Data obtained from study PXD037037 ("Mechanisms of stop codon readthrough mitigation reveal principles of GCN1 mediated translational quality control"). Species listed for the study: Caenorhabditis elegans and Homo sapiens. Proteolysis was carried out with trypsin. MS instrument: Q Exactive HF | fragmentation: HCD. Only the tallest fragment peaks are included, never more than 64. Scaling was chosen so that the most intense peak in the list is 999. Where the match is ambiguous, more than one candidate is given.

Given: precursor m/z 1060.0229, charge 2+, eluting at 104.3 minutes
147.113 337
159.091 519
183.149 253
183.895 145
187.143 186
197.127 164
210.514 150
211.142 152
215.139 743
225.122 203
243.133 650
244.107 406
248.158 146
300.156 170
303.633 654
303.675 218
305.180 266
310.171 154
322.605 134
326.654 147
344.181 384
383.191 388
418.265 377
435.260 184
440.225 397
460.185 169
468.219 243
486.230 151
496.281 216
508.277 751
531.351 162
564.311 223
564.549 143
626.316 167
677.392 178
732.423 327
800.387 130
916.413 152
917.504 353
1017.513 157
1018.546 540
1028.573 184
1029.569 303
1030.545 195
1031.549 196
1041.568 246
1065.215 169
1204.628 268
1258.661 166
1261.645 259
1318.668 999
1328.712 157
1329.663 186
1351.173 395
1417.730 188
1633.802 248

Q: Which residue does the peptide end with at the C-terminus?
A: K (lysine).

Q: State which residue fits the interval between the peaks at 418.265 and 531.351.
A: Gap 113.086: leucine or isoleucine (L/I), residue mass 113.084.

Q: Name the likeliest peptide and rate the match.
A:
#1 EIGWTDVGGWTGQGGSILGTK [0.99]

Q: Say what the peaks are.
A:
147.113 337 y1
159.091 519 Imm-W
183.149 253 n/a
183.895 145 n/a
187.143 186 n/a
197.127 164 n/a
210.514 150 n/a
211.142 152 n/a
215.139 743 a2
225.122 203 b2-H2O
243.133 650 b2
244.107 406 int. GW
248.158 146 y2
300.156 170 b3
303.633 654 n/a
303.675 218 n/a
305.180 266 y3
310.171 154 n/a
322.605 134 n/a
326.654 147 n/a
344.181 384 n/a
383.191 388 n/a
418.265 377 y4
435.260 184 n/a
440.225 397 n/a
460.185 169 n/a
468.219 243 b4-H2O
486.230 151 b4
496.281 216 n/a
508.277 751 n/a
531.351 162 y5
564.311 223 n/a
564.549 143 n/a
626.316 167 n/a
677.392 178 n/a
732.423 327 y8
800.387 130 n/a
916.413 152 n/a
917.504 353 y10
1017.513 157 n/a
1018.546 540 y11
1028.573 184 n/a
1029.569 303 n/a
1030.545 195 n/a
1031.549 196 n/a
1041.568 246 n/a
1065.215 169 n/a
1204.628 268 y12
1258.661 166 n/a
1261.645 259 y13
1318.668 999 y14
1328.712 157 n/a
1329.663 186 n/a
1351.173 395 n/a
1417.730 188 y15
1633.802 248 y17